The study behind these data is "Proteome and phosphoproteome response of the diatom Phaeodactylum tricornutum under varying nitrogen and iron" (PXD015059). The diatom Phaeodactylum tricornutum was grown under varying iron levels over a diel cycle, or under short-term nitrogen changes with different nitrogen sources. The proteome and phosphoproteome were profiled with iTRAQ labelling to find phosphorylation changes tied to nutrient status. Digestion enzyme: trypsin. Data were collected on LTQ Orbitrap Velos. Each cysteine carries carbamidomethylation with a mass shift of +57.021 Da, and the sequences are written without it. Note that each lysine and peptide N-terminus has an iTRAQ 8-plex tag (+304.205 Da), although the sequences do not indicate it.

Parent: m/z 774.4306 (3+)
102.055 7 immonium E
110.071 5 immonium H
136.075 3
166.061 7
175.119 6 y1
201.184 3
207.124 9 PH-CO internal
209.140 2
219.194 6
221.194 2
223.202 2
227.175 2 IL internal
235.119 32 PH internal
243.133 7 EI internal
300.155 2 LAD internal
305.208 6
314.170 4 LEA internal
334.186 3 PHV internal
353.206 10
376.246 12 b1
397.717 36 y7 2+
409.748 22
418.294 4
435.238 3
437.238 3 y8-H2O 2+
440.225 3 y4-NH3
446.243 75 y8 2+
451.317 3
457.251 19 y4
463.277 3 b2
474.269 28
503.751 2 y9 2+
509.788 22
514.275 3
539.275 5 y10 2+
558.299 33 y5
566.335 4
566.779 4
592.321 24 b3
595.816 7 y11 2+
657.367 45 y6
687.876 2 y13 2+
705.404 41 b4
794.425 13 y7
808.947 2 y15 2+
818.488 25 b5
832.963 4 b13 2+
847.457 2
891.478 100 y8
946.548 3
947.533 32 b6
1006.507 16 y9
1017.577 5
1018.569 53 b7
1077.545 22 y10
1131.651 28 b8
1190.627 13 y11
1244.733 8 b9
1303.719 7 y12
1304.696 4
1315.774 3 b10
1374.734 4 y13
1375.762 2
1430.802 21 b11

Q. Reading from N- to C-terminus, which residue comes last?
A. Arginine [R].

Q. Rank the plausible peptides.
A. ASEILEALLADPHVTPNAR (99%)

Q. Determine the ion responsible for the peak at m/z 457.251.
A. The annotation at m/z 457.251 is y4, which stands for the last 4 residues (PNAR), charge 1+.

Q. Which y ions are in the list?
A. y1, y4, y5, y6, y7, y8, y9, y10, y11, y12, y13 and y15.

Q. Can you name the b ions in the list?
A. b1, b2, b3, b4, b5, b6, b7, b8, b9, b10, b11 and b13.